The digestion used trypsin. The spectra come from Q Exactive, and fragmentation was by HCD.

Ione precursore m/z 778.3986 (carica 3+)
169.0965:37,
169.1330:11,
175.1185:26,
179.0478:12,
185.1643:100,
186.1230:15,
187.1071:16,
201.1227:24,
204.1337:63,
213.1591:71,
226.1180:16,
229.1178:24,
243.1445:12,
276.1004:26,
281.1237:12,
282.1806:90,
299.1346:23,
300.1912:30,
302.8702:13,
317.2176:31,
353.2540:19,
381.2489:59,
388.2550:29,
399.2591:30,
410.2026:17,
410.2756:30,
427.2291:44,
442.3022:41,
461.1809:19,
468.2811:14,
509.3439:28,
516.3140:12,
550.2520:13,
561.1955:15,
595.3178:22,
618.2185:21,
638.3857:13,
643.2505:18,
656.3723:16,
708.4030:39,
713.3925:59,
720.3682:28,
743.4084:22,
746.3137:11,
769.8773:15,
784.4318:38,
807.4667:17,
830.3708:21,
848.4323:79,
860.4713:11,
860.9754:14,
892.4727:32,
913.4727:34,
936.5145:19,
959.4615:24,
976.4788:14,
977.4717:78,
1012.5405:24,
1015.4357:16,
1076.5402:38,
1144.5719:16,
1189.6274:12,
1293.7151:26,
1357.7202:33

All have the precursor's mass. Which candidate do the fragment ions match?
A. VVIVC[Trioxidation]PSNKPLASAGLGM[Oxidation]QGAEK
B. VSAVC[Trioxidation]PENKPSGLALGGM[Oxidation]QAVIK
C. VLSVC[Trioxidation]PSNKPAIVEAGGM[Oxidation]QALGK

C fits best.

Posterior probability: 90%
Assignments: 204.1337 (y2) | 317.2176 (y3) | 388.2550 (y4) | 516.3140 (y5) | 720.3682 (y7) | 848.4323 (y9) | 977.4717 (y10) | 1076.5402 (y11) | 1189.6274 (y12) | 595.3178 (y12^2) | 1357.7202 (y14) | 743.4084 (y15^2) | 892.4727 (y18^2) | 213.1591 (b2) | 300.1912 (b3) | 399.2591 (b4) | 550.2520 (b5) | 976.4788 (b9) | 1144.5719 (b11) | 186.1230 (y2-H2O) | 187.1071 (y2-NH3) | 656.3723 (y7-CH4SO) | 713.3925 (y8-CH4SO) | 784.4318 (y9-CH4SO) | 913.4727 (y10-CH4SO) | 1012.5405 (y11-CH4SO) | 1293.7151 (y14-CH4SO) | 860.4713 (y18-CH4SO^2) | 282.1806 (b3-H2O) | 381.2489 (b4-H2O) | 830.3708 (b8-H2O) | 959.4615 (b9-NH3) | 185.1643 (a2) | 169.0965 (PA internal) | 201.1227 (LS internal) | 229.1178 (VE internal) | 243.1445 (NK internal) | 276.1004 (M[Oxidation]Q internal) | 281.1237 (PSN-H2O internal) | 299.1346 (PSN internal) | 410.2756 (KPAI internal) | 427.2291 (PSNK internal) | 860.9754 (y18-CH4SO^2 iso1)